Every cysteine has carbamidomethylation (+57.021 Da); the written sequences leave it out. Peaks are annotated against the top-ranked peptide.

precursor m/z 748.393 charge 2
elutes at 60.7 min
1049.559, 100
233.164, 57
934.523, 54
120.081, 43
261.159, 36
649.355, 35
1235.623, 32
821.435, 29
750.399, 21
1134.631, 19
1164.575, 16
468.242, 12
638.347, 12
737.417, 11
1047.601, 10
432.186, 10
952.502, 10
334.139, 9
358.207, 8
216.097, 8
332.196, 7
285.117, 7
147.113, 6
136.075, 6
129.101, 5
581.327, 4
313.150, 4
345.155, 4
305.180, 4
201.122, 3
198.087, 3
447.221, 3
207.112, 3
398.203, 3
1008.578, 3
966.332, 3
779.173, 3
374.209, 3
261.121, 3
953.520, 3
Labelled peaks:
147.113,y1 +K
305.180,y3 +GT
468.242,y4 +Y
581.327,y5 +L
638.347,y6 +G
737.417,y7 +V
952.502,y9 +SQ
1049.559,y10 +P
1164.575,y11 +D
1235.623,y12 +A
261.159,b2 +LF
332.196,b3 +A
447.221,b4 +D
129.101,y1-H2O
233.164,a2
198.087,int SQ-H2O
216.097,int SQ
313.150,int PSQ
334.139,int FAD
120.081,immonium F
136.075,immonium Y
Shortlist:
1. LFADPSQVGLYGTK [99%]
Molecular formula: C69H106N16O21
Matched intensity: 63%
Bonds covered: 10 of 13
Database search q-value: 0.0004
Residues the ladder does not order: L1-F2, S6-Q7, G12-T13

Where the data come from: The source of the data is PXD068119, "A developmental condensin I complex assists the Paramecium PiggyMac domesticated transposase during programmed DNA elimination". In terms of species, the sample is from Paramecium tetraurelia. The study asks how the Paramecium PiggyMac (Pgm) domesticated transposase and its PgmL partners are targeted during programmed DNA elimination. Proximity labelling proteomes of Pgm and PgmL4a revealed condensin I subunits, and immunoprecipitations of a developmental condensin tested its physical links to the cleavage machinery. Protein digestion was performed with trypsin. Acquisition instrument: timsTOF Pro 2.